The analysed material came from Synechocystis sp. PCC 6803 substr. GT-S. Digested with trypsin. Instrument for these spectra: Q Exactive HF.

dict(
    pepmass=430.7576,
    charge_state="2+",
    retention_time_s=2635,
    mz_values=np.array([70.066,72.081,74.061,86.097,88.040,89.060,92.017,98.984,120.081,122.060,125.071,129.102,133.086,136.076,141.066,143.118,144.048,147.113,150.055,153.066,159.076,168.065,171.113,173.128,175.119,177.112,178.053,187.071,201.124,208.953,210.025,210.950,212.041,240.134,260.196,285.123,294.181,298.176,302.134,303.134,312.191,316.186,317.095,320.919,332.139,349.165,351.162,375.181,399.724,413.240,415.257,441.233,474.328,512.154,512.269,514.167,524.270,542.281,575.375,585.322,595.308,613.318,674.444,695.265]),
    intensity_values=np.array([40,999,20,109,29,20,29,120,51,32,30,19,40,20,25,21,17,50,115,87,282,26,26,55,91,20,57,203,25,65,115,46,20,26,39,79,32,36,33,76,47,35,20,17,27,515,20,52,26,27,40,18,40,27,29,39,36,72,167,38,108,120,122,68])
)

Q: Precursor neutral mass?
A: A neutral mass of 859.501 Da follows from (m/z − 1.00728) × 2.

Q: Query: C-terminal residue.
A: It is lysine (K).

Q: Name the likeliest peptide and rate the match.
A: DAVTTLIK, near certain, 99%

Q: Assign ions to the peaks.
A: 72.081 [V immonium] | 74.061 [T immonium] | 86.097 [L/I immonium] | 88.040 [a1] | 129.102 [y1-H2O] | 143.118 [AV-CO internal] | 147.113 [y1] | 159.076 [a2] | 171.113 [AV internal] | 173.128 [VT-CO internal] | 187.071 [b2] | 201.124 [VT internal] | 260.196 [y2] | 298.176 [TTL-H2O internal] | 316.186 [TTL internal] | 415.257 [VTTL internal] | 474.328 [y4] | 575.375 [y5] | 674.444 [y6]

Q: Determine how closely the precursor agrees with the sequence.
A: The m/z calculates to 430.7580, so the error is -1.0 ppm.